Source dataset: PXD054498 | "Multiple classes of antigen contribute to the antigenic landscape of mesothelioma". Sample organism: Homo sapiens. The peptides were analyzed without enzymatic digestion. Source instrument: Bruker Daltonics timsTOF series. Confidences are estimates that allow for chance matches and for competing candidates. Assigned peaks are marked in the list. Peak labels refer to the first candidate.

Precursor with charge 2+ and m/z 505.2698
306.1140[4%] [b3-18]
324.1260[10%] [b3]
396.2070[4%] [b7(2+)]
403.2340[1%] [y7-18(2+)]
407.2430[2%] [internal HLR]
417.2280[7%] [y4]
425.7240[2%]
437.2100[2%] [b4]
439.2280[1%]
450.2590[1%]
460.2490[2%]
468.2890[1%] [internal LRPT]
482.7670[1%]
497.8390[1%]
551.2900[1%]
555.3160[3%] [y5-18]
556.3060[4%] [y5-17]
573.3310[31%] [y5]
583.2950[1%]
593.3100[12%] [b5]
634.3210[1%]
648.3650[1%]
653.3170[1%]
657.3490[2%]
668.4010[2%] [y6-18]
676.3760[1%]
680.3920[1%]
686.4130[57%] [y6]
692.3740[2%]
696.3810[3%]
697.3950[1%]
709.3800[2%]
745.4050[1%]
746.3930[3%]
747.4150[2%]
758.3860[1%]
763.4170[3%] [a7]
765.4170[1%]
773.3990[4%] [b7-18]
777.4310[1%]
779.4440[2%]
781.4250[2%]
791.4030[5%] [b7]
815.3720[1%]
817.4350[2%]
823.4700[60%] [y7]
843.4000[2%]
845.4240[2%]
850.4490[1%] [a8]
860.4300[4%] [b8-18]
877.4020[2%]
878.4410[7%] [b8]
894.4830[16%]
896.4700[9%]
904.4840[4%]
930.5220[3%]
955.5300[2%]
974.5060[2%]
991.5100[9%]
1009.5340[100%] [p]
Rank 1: DAHLRPTSL (firm)
Modifications: none
Molecular formula: C43H72N14O14
Monoisotopic mass: 1008.5352 Da
Mass error: -10.1 ppm
Intensity explained: 78%
Bond coverage: 6 of 8
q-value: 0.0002
Protein: 182 kDa tankyrase-1-binding protein (TNKS1BP1, Q9C0C2)
Taxon: Homo sapiens
Observed mass: 1008.525 Da
Residues whose order the peaks leave open: D1-A2, P6-T7